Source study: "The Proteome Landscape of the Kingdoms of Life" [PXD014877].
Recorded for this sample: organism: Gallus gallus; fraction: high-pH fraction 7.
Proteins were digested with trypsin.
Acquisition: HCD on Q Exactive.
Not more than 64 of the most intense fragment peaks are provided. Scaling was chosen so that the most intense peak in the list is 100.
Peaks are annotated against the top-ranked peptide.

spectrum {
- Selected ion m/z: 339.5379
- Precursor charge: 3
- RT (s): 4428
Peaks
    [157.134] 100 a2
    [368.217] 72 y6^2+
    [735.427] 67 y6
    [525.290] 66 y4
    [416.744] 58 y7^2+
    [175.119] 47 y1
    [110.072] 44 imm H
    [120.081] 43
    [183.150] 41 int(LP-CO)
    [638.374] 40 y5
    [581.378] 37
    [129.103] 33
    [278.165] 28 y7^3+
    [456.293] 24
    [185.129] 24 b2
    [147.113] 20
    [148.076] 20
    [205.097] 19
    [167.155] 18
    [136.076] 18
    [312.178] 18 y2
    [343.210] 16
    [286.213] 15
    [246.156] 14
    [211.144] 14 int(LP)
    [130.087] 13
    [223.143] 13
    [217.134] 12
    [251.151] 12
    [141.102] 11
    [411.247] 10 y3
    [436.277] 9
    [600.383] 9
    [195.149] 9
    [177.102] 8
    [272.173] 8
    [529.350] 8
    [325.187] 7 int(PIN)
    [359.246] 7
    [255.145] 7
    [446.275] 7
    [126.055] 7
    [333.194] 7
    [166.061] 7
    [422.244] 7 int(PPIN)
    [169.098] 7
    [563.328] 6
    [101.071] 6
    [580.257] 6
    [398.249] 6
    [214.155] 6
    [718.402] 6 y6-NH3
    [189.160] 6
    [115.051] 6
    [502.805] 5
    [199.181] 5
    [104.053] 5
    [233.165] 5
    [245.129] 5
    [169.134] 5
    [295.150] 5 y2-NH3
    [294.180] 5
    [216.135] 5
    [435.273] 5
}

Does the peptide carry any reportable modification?
No.

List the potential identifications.
1. ALPPINVHR, 99%